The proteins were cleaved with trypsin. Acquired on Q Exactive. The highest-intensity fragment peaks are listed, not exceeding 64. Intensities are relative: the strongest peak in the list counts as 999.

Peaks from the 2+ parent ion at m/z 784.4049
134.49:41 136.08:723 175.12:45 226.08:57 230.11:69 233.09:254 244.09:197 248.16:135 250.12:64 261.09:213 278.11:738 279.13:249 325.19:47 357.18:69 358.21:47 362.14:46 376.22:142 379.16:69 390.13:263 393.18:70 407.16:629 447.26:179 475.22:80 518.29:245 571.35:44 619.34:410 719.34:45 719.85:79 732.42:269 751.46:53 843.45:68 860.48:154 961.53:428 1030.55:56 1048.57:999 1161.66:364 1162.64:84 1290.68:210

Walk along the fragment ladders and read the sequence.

Taking the precursor at m/z 784.4049 with its charge of 2+, we get a neutral mass of 1566.795 Da.

Stepping through the y ions from the C-terminus, beginning from water plus a proton (19.018):
y2 248.16: +229.14 = maybe K + T; order not shown
y3 376.22: +128.06 = Q
y4 447.26: +71.04 = A
y5 518.29: +71.03 = A
y6 619.34: +101.05 = T
y7 732.42: +113.08 = L/I
y8 860.48: +128.06 = Q
y9 961.53: +101.05 = T
y10 1048.57: +87.04 = S
y11 1161.66: +113.09 = L/I
Intact peptide (MH+) less the final y ion: 406.14 = a gap that this step does not resolve

The b-ion series, read from the N-terminus, with a start of 1.007 (one proton):
b2 278.11: +277.10 = maybe N + Y; order not shown
b3 407.16: +129.05 = E

From these steps alone: (277.10 Da)ELSTQLTAAQ(229.14 Da). L is written for L/I.

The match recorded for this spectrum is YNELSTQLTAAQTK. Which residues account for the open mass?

Gap 277.10 -> YN (277.106)
Gap 229.14 -> TK (229.143)
Peptide mass: 1566.789 Da (calculated).

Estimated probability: 99%
Peaks accounted for: y2 = 248.16 | y3 = 376.22 | y4 = 447.26 | y5 = 518.29 | y6 = 619.34 | y7 = 732.42 | y8 = 860.48 | y9 = 961.53 | y10 = 1048.57 | y11 = 1161.66 | y12 = 1290.68 | b2 = 278.11 | b3 = 407.16 | y3-H2O = 358.21 | y8-NH3 = 843.45 | y10-H2O = 1030.55 | b2-NH3 = 261.09 | b3-NH3 = 390.13 | a2 = 250.12 | a3 = 379.16 | int NE-H2O = 226.08 | int TQ = 230.11 | int NE = 244.09 | int NEL = 357.18 | imm Y = 136.08